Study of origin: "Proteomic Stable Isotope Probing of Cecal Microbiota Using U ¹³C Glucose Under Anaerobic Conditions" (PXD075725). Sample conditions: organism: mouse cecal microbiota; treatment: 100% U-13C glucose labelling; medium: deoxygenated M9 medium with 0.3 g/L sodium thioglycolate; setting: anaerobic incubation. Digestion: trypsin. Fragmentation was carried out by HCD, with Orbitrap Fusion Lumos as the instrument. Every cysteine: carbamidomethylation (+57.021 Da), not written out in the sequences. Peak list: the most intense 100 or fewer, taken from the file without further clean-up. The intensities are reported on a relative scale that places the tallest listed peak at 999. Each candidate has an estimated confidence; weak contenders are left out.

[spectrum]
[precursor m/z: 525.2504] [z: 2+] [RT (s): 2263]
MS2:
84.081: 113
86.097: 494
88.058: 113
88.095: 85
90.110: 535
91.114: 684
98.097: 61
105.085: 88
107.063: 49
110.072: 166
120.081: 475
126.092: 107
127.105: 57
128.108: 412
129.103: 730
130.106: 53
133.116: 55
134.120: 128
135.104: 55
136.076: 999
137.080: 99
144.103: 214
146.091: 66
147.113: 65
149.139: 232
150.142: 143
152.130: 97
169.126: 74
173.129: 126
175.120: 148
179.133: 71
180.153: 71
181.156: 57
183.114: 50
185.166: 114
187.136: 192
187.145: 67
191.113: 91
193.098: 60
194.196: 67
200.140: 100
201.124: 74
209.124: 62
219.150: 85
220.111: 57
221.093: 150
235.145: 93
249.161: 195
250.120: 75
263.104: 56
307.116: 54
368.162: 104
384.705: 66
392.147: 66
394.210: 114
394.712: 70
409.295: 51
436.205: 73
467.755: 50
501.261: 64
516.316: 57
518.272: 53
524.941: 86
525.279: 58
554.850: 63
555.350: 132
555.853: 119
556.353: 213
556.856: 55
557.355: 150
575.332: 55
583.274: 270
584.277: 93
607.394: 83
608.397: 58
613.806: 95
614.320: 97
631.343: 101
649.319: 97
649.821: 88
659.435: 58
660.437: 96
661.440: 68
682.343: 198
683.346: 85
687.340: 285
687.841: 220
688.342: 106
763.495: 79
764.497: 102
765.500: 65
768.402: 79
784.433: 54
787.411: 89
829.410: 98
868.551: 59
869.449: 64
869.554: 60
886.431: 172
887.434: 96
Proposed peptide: YGFVFSSDK
Conf.: 0.99
Modified residues: none; Calculated mass: 1048.4866 Da; Precursor error: -0.3 ppm; Cleavages seen: 6 of 8; Measured neutral mass: 1048.486 Da; Order not fixed by the main ion series: S6-D8
Fragment ions:
mz,ion
136.076,imm(Y)
129.103,y1-H2O
120.081,imm(F)
583.274,y5
682.343,y6
886.431,y8
221.093,b2
84.081,imm(K-NH3)
368.162,b3
137.080,imm(Y) 13C
829.410,y7
887.434,y8 13C
584.277,y5 13C
683.346,y6 13C
436.205,y4
147.113,y1
193.098,a2
130.106,y1-H2O 13C
Another precursor seems to contribute: AKFDELTHDLVER/3 at m/z 524.94, with y1 175.120, b2 200.140, y4 516.316, y5 631.343, y6 768.402, y7 869.449